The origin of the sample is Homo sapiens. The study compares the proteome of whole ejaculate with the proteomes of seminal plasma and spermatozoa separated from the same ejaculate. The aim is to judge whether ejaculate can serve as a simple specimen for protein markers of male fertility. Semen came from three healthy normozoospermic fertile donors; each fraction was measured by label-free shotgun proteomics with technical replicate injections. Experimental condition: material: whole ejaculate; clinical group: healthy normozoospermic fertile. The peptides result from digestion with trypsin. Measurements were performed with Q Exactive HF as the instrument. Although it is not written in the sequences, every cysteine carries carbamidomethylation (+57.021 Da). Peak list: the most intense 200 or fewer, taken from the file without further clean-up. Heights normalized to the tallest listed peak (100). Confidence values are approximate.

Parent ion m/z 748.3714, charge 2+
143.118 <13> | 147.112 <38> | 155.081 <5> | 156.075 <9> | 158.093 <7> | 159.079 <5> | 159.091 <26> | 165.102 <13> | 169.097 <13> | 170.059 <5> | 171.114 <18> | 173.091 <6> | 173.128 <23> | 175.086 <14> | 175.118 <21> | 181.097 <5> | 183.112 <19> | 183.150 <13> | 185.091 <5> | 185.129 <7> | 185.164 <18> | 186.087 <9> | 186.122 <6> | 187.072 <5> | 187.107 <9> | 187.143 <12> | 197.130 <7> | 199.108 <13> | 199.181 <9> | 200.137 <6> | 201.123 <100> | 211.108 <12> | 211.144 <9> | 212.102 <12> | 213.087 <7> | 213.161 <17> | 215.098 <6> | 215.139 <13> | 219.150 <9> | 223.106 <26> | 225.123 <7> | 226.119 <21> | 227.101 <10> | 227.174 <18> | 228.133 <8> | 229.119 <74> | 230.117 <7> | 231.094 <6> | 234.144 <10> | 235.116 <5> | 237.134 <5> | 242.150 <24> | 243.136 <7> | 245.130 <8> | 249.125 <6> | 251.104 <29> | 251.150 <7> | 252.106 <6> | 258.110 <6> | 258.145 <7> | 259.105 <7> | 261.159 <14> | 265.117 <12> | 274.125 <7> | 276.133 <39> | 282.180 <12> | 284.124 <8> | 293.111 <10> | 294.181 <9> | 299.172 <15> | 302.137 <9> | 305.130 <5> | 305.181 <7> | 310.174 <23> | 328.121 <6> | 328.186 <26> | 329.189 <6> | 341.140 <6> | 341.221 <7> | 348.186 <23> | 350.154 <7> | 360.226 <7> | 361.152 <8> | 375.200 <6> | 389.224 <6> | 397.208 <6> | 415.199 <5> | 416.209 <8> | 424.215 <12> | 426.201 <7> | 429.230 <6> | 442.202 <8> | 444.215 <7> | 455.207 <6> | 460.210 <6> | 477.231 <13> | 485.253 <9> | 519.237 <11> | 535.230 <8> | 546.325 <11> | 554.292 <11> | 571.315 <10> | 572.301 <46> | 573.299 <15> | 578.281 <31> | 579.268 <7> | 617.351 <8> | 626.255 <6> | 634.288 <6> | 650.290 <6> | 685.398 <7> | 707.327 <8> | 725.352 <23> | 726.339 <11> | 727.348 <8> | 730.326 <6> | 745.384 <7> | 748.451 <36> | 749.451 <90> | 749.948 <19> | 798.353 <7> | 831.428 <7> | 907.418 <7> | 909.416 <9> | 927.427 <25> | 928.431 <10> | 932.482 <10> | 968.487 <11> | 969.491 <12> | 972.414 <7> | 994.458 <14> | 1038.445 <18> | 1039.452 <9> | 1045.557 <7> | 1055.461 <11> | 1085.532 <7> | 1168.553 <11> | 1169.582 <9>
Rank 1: FQLLSWSVCGGNK - fairly high
PTMs: only the fixed ones
Elemental formula: C67H102N18O19S
Calculated monoisotopic mass: 1494.7289 Da
Share of listed intensity explained: 12%
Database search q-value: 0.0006
Neutral mass: 1494.728 Da
Peak identities:
147.112,y1
159.091,imm(W)
259.105,b2-NH3
261.159,y2
276.133,b2
375.200,y4
389.224,b3
535.230,y5
571.315,b5-H2O
572.301,b5-NH3
907.418,y8
994.458,y9